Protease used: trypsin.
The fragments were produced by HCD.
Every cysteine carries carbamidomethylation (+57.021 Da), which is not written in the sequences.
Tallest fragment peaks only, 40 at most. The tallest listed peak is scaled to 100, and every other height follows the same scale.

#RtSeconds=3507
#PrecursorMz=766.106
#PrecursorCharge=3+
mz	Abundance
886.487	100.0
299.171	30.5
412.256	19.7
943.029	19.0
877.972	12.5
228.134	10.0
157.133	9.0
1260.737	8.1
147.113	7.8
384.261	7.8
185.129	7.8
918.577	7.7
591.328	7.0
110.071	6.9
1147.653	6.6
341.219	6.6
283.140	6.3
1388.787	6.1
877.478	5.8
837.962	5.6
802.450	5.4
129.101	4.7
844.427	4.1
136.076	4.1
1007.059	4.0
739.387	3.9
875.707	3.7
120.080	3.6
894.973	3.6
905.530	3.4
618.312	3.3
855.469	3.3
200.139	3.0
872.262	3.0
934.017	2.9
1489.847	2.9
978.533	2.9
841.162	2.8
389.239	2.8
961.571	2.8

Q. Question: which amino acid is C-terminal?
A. It is lysine (K).

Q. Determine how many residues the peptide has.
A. Its length is 20 residues.

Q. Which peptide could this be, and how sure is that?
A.
  ALNLLPANTQINDIRIFLEK 99%

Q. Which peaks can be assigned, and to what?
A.
mz,ion
120.080,imm. F
129.101,y1-H2O+
147.113,y1+
157.133,a2+
185.129,b2+
200.139,LN-CO internal
228.134,LN internal
283.140,PAN internal
299.171,b3+
341.219,LNL internal
384.261,a4+
389.239,y3+
412.256,b4+
802.450,y13++
837.962,y14++
877.478,y15-H2O++
877.972,y15-NH3++
886.487,y15++
918.577,y7+
934.017,y16-H2O++
943.029,y16++
1147.653,y9+
1260.737,y10+
1388.787,y11+
1489.847,y12+

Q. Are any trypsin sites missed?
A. Count: 1. Location: after R15.